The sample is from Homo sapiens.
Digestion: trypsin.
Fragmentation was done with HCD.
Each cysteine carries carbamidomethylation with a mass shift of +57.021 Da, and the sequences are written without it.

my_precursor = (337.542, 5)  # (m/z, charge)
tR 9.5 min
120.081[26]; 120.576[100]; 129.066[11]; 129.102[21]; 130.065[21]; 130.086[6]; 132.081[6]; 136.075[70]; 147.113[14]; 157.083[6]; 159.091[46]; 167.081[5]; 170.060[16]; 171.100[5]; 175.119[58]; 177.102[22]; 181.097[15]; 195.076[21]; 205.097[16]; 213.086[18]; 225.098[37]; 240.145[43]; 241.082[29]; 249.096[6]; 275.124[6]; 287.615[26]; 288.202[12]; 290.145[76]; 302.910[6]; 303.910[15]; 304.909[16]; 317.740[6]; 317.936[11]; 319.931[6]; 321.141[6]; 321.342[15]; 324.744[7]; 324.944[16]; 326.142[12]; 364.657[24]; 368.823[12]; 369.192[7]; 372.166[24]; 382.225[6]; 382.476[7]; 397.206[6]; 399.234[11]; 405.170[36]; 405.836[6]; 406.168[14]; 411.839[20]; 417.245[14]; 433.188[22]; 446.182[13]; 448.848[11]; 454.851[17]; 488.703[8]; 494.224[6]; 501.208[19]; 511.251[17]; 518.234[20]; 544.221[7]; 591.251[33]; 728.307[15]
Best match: RM[Oxidation]EEEQHHWDDR
Confidence: high
Monoisotopic mass: 1682.6856 Da | Backbone bonds with an ion: 6 of 11 | Source protein: Zinc finger RNA-binding protein (ZFR, Q96KR1) | Protein positions: 670-681
Marked peaks:
120.081[26] unassigned; 120.576[100] unassigned; 129.066[11] unassigned; 129.102[21] unassigned; 130.065[21] unassigned; 130.086[6] unassigned; 132.081[6] unassigned; 136.075[70] unassigned; 147.113[14] unassigned; 157.083[6] unassigned; 159.091[46] Imm-W; 167.081[5] unassigned; 170.060[16] unassigned; 171.100[5] unassigned; 175.119[58] y1; 177.102[22] unassigned; 181.097[15] unassigned; 195.076[21] unassigned; 205.097[16] unassigned; 213.086[18] unassigned; 225.098[37] unassigned; 240.145[43] b2-CH4SO; 241.082[29] unassigned; 249.096[6] unassigned; 275.124[6] unassigned; 287.615[26] y4-NH3++; 288.202[12] unassigned; 290.145[76] y2; 302.910[6] unassigned; 303.910[15] unassigned; 304.909[16] unassigned; 317.740[6] unassigned; 317.936[11] unassigned; 319.931[6] unassigned; 321.141[6] unassigned; 321.342[15] unassigned; 324.744[7] p-CH4SO^5; 324.944[16] unassigned; 326.142[12] unassigned; 364.657[24] y5++; 368.823[12] unassigned; 369.192[7] unassigned; 372.166[24] unassigned; 382.225[6] unassigned; 382.476[7] unassigned; 397.206[6] unassigned; 399.234[11] unassigned; 405.170[36] y3; 405.836[6] unassigned; 406.168[14] unassigned; 411.839[20] unassigned; 417.245[14] unassigned; 433.188[22] b3; 446.182[13] unassigned; 448.848[11] unassigned; 454.851[17] unassigned; 488.703[8] y7-NH3++; 494.224[6] unassigned; 501.208[19] unassigned; 511.251[17] unassigned; 518.234[20] unassigned; 544.221[7] b4-H2O; 591.251[33] y4; 728.307[15] y5